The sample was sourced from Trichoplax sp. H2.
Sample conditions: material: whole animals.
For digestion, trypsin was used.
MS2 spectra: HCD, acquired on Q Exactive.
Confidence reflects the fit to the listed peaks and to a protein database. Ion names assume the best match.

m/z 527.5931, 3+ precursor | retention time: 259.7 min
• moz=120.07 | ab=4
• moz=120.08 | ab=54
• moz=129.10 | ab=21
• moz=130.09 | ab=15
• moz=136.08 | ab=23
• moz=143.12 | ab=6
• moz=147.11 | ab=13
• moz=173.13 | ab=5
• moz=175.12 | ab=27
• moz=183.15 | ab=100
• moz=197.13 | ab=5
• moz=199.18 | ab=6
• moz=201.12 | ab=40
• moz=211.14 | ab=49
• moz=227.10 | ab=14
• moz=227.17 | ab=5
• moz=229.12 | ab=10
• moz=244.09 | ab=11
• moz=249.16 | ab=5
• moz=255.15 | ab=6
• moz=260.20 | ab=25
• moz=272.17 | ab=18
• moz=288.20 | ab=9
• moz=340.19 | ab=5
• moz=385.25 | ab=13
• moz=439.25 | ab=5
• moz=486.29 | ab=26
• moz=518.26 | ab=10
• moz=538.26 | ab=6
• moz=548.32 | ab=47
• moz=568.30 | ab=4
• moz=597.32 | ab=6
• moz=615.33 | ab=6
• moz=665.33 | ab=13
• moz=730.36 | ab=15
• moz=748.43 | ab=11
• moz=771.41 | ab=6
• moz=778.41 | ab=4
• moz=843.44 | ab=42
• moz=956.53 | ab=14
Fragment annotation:
mz,ion
175.12,y1+
272.17,y2+
385.25,y3+
548.32,y4+
748.43,y6+
229.12,b2+
255.15,y2-NH3+
201.12,a2+
136.08,Y immonium
Possible identities:
* DINEMTESIYIPR (99%)
Elemental formula: C68H109N17O24S
Matched intensity: 28%
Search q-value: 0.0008
Neutral mass: 1579.757 Da
Residues the ladder does not order: D1-I2, N3-E7, S8-I9